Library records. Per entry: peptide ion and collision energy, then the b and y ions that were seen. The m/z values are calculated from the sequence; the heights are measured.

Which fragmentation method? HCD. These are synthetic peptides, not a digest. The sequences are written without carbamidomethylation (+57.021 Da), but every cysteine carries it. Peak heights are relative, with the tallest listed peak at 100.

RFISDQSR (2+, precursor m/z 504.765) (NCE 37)
- 175.1190 96 y1
- 262.1510 13 y2
- 390.2096 100 y3
- 619.3198 90 b5
- 705.3526 24 y6
- 747.3784 26 b6
- 852.4210 43 y7

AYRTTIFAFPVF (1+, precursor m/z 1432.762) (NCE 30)
- 362.2074 89 y3
- 391.2088 61 b3
- 509.2758 42 y4
- 706.3882 35 b6
- 853.4567 23 b7
- 924.4938 64 b8
- 1071.5621 100 b9
- 1267.6833 55 b11

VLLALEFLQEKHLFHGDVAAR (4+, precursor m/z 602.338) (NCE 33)
- 175.1190 32 y1
- 213.1598 100 b2
- 326.2438 14 b3
- 363.1881 30 y7²⁺
- 416.2616 24 y4
- 436.7223 11 y8²⁺
- 493.2643 9 y9²⁺
- 561.7938 22 y10²⁺
- 588.3100 46 y6
- 589.9811 27 y15³⁺
- 625.8412 28 y11²⁺
- 632.9954 37 y16³⁺
- 664.3632 8 b17³⁺
- 670.6901 85 y17³⁺
- 690.3625 35 y12²⁺
- 694.3691 75 y18³⁺
- 725.3689 42 y7
- 732.0638 91 y19³⁺
- 754.3918 34 y13²⁺
- 769.7585 15 y20³⁺
- 810.9339 37 y14²⁺
- 872.4373 22 y8
- 884.4681 56 y15²⁺
- 948.9894 42 y16²⁺
- 985.5214 25 y9
- 1005.5314 23 y17²⁺
- 1041.0499 11 y18²⁺
- 1122.5803 17 y10

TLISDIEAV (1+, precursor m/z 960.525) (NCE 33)
- 118.0863 5 y1
- 189.1234 3 y2
- 215.1390 100 b2
- 328.2231 26 b3
- 415.2551 8 b4
- 530.2820 39 b5
- 643.3661 7 b6

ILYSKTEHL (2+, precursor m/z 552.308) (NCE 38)
- 132.1019 4 y1
- 227.1754 52 b2
- 269.1608 100 y2
- 314.1767 4 y5²⁺
- 357.6927 9 y6²⁺
- 398.2034 22 y3
- 439.2243 25 y7²⁺
- 495.7664 13 y8²⁺
- 499.2511 42 y4
- 627.3461 27 y5
- 714.3781 75 y6
- 877.4414 90 y7
- 972.5149 5 b8
- 990.5255 22 y8

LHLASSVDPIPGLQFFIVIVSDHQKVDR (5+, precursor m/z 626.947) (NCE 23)
- 251.1503 1 b2
- 354.7056 1 b7²⁺
- 364.2343 1 b3
- 391.7170 1 y6²⁺
- 399.5509 1 y10³⁺
- 412.2191 5 b8²⁺
- 432.5737 1 y11³⁺
- 435.2714 1 b4
- 460.7455 25 b9²⁺
- 470.2684 1 y12³⁺
- 492.7465 2 y8²⁺
- 517.2875 4 b10²⁺
- 519.2912 1 y13³⁺
- 522.3035 1 b5
- 542.2807 5 y9²⁺
- 598.8228 7 y10²⁺
- 609.3355 8 b6
- 648.3569 7 y11²⁺
- 667.7021 1 y17³⁺
- 700.0530 100 y18³⁺
- 704.8990 4 y12²⁺
- 708.4039 2 b7
- 770.0986 4 y20³⁺
- 778.4332 3 y13²⁺
- 823.4308 14 b8
- 851.9674 2 y14²⁺
- 920.4836 3 b9
- 1033.5676 4 b10
- 1049.5758 4 y18²⁺

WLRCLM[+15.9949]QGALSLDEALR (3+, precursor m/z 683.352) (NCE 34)
- 175.1190 22 y1
- 288.2030 3 y2
- 359.2401 12 y3
- 438.7146 5 b6²⁺
- 456.2718 6 b3
- 488.2827 35 y4
- 502.7439 4 b7²⁺
- 531.2546 13 b8²⁺
- 566.7731 7 b9²⁺
- 603.3097 42 y5
- 716.3937 35 y6
- 729.3865 12 b5
- 803.4258 100 y7
- 874.9427 7 y15²⁺
- 876.4219 18 b6
- 916.5098 53 y8
- 931.4847 5 y16²⁺
- 987.5469 16 y9
- 1004.4805 2 b7
- 1044.5684 22 y10
- 1061.5020 5 b8
- 1132.5391 12 b9
- 1172.6270 6 y11

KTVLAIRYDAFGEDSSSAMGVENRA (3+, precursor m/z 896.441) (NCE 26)
- 230.1499 10 b2
- 246.1561 11 y2
- 329.2183 10 b3
- 360.1990 22 y3
- 489.2416 35 y4
- 530.8111 12 b9²⁺
- 566.3297 21 b10²⁺
- 588.3100 16 y5
- 639.8639 25 b11²⁺
- 645.3315 100 y6
- 732.8959 14 b13²⁺
- 776.3719 61 y7
- 790.4094 45 b14²⁺
- 833.9254 22 b15²⁺
- 847.4091 41 y8
- 877.4414 23 b16²⁺
- 934.4411 51 y9
- 956.4760 35 b18²⁺
- 1021.4731 33 y10
- 1108.5051 29 y11
- 1123.5107 20 y21²⁺
- 1223.5321 17 y12
- 1229.5870 28 y23²⁺
- 1280.1108 26 y24²⁺

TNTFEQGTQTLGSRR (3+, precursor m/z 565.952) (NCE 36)
- 175.1190 21 y1
- 216.0979 46 b2
- 317.1456 10 b3
- 345.2063 3 y6²⁺
- 409.2356 4 y7²⁺
- 459.7594 6 y8²⁺
- 475.2736 5 y4
- 488.2701 40 y9²⁺
- 552.2994 69 y10²⁺
- 588.3576 4 y5
- 616.8207 100 y11²⁺
- 689.4053 2 y6
- 690.3549 82 y12²⁺
- 740.8788 93 y13²⁺
- 797.9003 11 y14²⁺
- 975.5330 4 y9